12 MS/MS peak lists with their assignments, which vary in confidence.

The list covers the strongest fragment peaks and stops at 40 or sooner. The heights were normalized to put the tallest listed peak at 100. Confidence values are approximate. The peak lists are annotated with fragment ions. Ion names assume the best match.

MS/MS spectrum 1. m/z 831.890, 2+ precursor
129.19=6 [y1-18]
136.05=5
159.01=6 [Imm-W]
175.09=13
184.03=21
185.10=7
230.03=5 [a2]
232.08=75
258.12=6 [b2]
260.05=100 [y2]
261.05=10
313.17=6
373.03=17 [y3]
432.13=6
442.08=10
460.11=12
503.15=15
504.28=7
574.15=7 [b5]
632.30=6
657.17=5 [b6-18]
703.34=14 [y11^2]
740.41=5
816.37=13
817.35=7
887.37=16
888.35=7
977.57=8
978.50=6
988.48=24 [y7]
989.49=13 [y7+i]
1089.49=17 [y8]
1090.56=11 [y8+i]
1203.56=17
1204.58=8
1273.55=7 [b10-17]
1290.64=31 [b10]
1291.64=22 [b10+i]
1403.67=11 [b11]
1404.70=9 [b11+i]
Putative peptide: KEQTSTFWS[Phospho]DLLK, probability 0.70; alternatively KEQTST[Phospho]FWSDLLK, probability 0.20

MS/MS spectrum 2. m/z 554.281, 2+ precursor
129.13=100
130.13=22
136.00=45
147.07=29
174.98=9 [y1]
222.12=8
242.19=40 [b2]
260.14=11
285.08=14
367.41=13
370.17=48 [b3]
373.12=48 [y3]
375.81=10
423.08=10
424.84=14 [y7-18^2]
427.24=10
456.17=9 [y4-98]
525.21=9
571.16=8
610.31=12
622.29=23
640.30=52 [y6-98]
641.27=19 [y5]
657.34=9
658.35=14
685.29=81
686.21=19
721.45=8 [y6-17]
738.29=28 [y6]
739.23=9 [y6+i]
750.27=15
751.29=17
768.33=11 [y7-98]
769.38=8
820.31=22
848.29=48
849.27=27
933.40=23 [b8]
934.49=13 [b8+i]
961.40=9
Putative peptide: LKQPST[Phospho]PTR, probability 0.75; alternatively LKQPS[Phospho]TPTR, probability 0.20

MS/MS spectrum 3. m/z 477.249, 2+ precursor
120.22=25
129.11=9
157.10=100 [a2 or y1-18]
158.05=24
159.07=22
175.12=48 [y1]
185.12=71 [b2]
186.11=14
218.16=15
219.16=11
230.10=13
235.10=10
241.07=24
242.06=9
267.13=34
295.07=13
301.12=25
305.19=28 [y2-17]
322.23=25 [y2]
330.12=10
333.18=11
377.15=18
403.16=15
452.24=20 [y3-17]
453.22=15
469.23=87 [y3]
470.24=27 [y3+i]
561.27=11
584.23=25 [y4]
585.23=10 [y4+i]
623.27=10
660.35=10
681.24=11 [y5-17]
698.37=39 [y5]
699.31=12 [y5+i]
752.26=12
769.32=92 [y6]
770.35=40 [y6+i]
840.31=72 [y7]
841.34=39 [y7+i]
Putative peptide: LAANDFFR, probability 0.90

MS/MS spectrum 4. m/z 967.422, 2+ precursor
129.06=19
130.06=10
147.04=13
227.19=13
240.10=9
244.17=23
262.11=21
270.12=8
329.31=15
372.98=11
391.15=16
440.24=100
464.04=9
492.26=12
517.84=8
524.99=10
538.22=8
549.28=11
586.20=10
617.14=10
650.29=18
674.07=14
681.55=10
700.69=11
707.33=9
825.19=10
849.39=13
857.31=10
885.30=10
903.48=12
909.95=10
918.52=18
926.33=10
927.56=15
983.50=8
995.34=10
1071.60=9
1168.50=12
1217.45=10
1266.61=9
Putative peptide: unknown

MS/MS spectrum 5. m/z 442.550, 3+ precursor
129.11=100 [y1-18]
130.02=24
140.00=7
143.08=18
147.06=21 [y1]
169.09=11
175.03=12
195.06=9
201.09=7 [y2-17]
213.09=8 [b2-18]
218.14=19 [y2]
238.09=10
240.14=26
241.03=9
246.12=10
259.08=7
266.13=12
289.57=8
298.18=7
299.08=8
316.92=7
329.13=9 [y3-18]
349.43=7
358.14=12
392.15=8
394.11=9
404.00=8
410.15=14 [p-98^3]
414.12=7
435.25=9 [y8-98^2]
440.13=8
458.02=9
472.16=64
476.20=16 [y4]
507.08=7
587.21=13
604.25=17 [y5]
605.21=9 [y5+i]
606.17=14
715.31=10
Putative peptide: ETKS[Phospho]PVKEEAK, probability 0.95; alternatively ET[Phospho]KSPVKEEAK, probability 0.05

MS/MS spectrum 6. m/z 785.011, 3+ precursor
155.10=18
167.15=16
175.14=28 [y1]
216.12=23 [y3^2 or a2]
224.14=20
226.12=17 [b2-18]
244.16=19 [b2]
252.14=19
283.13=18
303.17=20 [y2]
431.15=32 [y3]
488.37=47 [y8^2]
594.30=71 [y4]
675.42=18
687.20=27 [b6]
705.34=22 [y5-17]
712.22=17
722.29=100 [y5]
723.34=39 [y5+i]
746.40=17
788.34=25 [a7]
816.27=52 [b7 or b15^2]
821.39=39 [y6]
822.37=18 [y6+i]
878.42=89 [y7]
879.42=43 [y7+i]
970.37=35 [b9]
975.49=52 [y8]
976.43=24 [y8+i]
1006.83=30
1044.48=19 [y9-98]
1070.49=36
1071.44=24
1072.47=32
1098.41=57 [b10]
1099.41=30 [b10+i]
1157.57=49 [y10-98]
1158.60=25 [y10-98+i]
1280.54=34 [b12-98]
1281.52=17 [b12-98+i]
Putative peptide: NEDGRDEPGQLS[Phospho]PGVQYQQR, probability 0.99

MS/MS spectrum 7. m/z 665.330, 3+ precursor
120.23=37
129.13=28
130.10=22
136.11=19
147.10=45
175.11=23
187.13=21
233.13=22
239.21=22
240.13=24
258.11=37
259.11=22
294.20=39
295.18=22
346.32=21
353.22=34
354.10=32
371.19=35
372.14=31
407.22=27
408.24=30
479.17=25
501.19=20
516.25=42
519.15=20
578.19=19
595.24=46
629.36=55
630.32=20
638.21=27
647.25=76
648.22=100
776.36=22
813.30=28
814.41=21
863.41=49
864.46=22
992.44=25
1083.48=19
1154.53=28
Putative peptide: none found

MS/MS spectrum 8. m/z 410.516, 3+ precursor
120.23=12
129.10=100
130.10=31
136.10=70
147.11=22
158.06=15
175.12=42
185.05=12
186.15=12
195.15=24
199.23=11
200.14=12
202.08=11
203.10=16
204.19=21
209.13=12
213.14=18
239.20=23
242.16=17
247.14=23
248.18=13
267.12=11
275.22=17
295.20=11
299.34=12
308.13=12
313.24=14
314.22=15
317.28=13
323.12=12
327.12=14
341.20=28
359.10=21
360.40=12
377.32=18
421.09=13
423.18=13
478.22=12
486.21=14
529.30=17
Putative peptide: no reliable match

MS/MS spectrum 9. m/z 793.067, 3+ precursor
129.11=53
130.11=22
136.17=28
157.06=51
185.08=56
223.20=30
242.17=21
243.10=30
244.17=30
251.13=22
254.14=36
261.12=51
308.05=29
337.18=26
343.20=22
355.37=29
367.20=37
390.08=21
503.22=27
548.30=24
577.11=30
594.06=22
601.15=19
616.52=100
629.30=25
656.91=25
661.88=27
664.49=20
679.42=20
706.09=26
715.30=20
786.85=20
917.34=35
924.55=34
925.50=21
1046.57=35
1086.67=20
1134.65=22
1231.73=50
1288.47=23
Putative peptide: no peptide assigned

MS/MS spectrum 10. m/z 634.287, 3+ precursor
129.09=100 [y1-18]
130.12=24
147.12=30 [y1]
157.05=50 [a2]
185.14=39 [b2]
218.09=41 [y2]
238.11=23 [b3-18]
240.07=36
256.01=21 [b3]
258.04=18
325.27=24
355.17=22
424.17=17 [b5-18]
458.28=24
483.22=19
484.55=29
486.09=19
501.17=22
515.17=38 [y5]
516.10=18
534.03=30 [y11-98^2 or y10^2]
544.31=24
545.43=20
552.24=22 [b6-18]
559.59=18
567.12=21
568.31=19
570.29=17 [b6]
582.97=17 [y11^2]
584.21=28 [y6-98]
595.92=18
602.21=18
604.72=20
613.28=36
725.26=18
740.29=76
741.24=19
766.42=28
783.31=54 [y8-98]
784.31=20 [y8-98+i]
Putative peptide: SPASVKS[Phospho]PGEAKS[Phospho]PAEAK, probability 0.75; alternatively SPAS[Phospho]VKSPGEAKS[Phospho]PAEAK, probability 0.20

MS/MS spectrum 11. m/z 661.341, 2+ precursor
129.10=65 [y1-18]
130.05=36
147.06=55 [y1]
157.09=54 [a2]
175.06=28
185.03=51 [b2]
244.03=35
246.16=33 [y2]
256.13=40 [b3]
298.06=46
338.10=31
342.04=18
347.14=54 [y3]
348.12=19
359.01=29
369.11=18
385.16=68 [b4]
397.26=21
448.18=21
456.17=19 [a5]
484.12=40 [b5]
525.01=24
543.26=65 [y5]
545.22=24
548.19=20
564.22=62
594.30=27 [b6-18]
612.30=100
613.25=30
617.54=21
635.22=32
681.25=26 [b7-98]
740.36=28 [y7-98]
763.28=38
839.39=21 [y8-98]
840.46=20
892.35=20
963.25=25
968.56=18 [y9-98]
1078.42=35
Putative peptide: SPAEVKS[Phospho]PVTVK, probability 0.99

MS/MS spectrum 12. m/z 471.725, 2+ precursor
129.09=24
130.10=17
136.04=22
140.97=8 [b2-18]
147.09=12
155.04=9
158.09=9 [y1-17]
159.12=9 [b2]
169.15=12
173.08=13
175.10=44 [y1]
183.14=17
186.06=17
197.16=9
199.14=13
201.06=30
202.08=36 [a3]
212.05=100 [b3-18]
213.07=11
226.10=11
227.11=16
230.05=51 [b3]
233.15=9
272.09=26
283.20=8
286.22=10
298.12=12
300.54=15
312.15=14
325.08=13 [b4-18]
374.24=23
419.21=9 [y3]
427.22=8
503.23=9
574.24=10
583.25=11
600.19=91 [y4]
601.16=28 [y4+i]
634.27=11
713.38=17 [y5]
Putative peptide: GTALT[Phospho]LMR, probability 0.99

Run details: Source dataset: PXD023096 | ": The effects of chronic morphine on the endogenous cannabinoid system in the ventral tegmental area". Material from Rattus norvegicus was analysed. The measurements were made on Orbitrap Fusion Lumos. Fragments were measured at unit resolution, so match them within 0.5 m/z.